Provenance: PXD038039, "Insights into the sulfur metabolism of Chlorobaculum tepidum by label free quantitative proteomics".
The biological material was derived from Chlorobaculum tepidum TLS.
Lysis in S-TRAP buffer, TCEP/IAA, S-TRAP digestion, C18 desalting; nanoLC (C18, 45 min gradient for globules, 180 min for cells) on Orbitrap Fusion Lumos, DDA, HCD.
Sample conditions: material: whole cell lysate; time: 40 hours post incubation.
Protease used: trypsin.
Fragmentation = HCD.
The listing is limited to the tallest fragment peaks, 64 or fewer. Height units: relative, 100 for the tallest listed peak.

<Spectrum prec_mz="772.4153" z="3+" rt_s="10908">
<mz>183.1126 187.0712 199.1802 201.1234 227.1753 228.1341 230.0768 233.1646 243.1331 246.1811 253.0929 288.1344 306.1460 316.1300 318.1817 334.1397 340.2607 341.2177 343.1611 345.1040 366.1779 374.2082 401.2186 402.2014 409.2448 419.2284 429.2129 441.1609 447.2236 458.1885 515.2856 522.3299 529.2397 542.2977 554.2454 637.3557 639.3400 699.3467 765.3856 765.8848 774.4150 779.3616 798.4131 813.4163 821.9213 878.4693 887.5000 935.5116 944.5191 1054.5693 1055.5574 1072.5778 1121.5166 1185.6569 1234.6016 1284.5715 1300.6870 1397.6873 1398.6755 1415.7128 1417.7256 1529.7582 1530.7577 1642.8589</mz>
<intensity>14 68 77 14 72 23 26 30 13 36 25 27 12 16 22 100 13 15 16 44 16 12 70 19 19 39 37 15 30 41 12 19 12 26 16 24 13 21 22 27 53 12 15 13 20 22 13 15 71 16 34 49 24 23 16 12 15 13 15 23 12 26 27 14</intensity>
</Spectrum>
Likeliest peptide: EGFILLLNDDIQGLHDLYVK
ID confidence: very strong, 99%
Molecular formula: C107H167N25O32
Calculated mass: 2314.2209 Da
Mass error: +1.4 ppm
Share of listed intensity explained: 75%
Protein: DNA-directed DNA polymerase (CT2284, Q8KA84)
Position in protein: 635-654
Protein's organism: Chlorobaculum tepidum
Measured neutral mass: 2314.224 Da
Fragment annotation: 246.1811: y2 | 409.2448: y3 | 522.3299: y4 | 637.3557: y5 | 774.4150: y6 | 887.5000: y7 | 944.5191: y8 | 1072.5778: y9 | 1185.6569: y10 | 1300.6870: y11 | 1415.7128: y12 | 1529.7582: y13 | 765.3856: y13²⁺ | 821.9213: y14²⁺ | 878.4693: y15²⁺ | 187.0712: b2 | 334.1397: b3 | 447.2236: b4 | 1054.5693: y9-H2O | 1055.5574: y9-NH3 | 813.4163: y14-NH3²⁺ | 316.1300: b3-H2O | 429.2129: b4-H2O | 542.2977: b5-H2O | 306.1460: a3 | 419.2284: a4 | 199.1802: internal IL-CO | 227.1753: internal IL | 228.1341: internal LN | 230.0768: internal ND | 253.0929: internal HD | 318.1817: internal GFI | 340.2607: internal ILL | 341.2177: internal LLN | 343.1611: internal LND | 345.1040: internal NDD | 366.1779: internal LHD | 458.1885: internal LNDD | 529.2397: internal HDLY | 765.8848: y13²⁺ iso1 | 1530.7577: y13 iso1